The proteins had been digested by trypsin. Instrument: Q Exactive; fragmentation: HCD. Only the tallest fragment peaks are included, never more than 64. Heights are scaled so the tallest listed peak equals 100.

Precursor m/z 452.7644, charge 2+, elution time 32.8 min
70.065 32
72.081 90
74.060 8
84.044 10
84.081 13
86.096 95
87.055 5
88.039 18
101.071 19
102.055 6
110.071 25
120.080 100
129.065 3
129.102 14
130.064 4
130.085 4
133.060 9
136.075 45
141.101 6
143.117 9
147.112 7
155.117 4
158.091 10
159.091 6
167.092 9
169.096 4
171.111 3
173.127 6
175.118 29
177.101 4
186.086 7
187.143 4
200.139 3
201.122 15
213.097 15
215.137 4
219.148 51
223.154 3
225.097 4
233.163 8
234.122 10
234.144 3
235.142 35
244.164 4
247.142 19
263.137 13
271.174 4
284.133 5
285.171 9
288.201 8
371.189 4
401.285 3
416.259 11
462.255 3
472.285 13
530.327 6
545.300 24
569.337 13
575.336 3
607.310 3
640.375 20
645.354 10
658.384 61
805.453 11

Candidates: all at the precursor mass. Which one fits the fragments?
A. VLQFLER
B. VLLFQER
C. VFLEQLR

Answer: C

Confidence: almost certain, 99%
Assignments:
- 120.080: imm(F)
- 86.096: imm(L/I)
- 72.081: imm(V)
- 658.384: y5
- 219.148: a2
- 175.118: y1
- 545.300: y4
- 640.375: y5-18
- 101.071: imm(Q)
- 247.142: b2
- 416.259: y3
- 805.453: y6
- 158.091: y1-17
- 84.044: imm(E-18)
- 288.201: y2
- 102.055: imm(E)
- 371.189: LEQ internal
- 271.174: y2-17